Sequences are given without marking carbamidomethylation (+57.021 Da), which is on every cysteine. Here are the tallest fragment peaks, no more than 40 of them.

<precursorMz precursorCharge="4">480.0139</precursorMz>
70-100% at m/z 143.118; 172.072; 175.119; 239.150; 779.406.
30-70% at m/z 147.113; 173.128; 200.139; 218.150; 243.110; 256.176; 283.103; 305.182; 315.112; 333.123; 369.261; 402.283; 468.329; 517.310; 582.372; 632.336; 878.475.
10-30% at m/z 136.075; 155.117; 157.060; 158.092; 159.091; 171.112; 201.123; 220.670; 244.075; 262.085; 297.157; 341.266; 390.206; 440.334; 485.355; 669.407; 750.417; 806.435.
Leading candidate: VRIVNSQGNAVFDDKVR - 99%
Modified residues: none
Molecular formula: C82H137N27O26
Theoretical neutral mass: 1916.0228 Da
Error: +1.9 ppm
Intensity explained: 59%
Ion assignments: 175.119 (y1); 402.283 (y3); 517.310 (y4); 632.336 (y5); 779.406 (y6); 390.206 (y6(2+)); 878.475 (y7); 256.176 (b2); 369.261 (b3); 468.329 (b4); 582.372 (b5); 669.407 (b6); 158.092 (y1-NH3); 239.150 (b2-NH3); 341.266 (a3); 440.334 (a4); 143.118 (internal AV-CO); 171.112 (internal AV); 172.072 (internal GN); 243.110 (internal GNA)

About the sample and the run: Digest: trypsin. The fragmentation method was HCD.